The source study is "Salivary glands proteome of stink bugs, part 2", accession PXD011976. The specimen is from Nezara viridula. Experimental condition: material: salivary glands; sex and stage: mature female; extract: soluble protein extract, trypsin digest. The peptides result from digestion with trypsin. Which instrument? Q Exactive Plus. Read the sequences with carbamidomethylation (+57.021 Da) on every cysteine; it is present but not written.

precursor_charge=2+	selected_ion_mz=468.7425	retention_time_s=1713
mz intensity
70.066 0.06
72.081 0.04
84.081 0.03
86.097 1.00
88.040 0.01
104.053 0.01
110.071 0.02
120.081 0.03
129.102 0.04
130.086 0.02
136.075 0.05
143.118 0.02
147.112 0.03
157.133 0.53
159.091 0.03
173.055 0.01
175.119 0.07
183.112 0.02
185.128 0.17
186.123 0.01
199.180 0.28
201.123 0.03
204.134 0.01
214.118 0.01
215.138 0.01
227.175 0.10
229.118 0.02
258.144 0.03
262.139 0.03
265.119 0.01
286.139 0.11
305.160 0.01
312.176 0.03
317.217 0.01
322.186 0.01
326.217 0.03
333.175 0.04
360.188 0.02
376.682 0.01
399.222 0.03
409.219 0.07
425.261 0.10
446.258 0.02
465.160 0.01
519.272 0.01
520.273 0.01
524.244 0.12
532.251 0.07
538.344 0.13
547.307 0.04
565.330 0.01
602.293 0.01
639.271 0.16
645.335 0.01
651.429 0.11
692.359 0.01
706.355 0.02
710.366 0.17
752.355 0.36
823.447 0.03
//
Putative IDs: {"AILDDSFR": "high"}
Monoisotopic mass: 935.4712 Da | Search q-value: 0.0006 | From protein: Spectrin alpha chain (NEZAVI_LOCUS11186, A0A9P0HHY6) | Position in protein: 570-577 | Taxon: Nezara viridula
Ions assigned:
86.097  Imm-L/I
157.133  a2
752.355  y6
185.128  b2
639.271  y5
524.244  y4
175.119  y1
409.219  y3
201.123  internal LD-CO
120.081  Imm-F
229.118  internal LD
322.186  y2
88.040  Imm-D
376.682  y6++
305.160  y2-NH3
465.160  internal DDSF
Probably co-isolated: LLYTLADK (2+, m/z 468.77): y1 147.112, b2 227.175, y2 262.139, y3 333.175, y4 446.258, y5 547.307, y6 710.366